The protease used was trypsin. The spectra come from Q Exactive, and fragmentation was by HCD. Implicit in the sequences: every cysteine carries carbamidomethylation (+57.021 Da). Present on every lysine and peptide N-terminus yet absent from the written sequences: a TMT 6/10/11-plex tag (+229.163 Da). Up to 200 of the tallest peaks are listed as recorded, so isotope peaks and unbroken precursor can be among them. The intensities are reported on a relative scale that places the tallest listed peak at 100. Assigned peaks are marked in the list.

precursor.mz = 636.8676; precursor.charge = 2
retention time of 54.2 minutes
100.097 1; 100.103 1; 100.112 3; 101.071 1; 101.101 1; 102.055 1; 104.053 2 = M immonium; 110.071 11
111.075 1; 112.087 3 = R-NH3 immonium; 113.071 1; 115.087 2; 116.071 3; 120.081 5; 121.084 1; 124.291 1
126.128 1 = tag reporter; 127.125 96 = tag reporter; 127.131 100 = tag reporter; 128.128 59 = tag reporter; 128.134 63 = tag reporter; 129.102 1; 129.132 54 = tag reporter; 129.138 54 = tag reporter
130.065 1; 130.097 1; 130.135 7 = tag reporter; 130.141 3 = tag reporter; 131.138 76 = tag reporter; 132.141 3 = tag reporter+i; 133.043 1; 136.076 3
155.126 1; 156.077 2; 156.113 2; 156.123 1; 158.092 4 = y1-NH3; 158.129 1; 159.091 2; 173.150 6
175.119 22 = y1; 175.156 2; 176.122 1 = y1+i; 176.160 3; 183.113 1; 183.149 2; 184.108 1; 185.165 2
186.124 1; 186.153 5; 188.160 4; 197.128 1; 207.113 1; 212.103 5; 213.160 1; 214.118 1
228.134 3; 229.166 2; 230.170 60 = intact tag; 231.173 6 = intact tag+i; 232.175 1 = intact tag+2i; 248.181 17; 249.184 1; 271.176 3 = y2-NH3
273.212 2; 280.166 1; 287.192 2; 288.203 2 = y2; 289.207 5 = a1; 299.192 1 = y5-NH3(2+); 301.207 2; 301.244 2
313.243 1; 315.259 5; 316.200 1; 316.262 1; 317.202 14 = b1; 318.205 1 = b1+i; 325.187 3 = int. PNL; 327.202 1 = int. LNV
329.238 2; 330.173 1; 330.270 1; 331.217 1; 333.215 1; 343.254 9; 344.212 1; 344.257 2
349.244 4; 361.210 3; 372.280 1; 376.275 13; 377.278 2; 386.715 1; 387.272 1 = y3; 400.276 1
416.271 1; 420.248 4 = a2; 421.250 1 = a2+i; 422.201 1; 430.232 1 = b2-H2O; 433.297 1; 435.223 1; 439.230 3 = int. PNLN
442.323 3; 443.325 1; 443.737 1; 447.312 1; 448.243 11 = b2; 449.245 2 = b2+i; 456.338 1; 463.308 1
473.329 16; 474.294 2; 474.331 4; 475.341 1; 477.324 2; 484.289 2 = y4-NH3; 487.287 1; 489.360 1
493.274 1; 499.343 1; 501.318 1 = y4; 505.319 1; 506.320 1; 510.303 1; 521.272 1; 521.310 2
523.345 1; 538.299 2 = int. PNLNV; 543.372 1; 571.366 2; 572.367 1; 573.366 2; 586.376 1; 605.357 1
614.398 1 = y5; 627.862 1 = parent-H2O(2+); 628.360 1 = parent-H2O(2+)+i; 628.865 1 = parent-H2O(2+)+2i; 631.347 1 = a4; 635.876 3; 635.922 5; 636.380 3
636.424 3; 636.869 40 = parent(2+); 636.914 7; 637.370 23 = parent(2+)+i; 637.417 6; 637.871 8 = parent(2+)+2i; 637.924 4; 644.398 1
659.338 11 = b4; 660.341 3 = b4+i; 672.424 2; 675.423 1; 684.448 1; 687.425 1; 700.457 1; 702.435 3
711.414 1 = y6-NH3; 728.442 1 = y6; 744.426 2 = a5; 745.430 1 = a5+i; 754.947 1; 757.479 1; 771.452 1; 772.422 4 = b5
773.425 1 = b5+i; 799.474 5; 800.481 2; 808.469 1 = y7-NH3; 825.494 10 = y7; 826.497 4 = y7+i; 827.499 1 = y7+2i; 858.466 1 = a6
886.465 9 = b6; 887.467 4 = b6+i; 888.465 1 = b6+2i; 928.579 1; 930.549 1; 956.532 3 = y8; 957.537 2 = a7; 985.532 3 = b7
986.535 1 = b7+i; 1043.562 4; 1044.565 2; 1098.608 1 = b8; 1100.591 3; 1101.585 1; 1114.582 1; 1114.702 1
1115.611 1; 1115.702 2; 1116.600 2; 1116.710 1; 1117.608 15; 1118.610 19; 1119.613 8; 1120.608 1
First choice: SMPNLNVIR, confident
Modifications: only the fixed ones | Chemical formula: C52[13C]4H98N15[15N]O15S | Error: -1.3 ppm | Intensity explained: 71% | Bond coverage: 8 of 8 | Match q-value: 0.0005 | Observed mass: 1271.721 Da | Order not shown by the fragments: none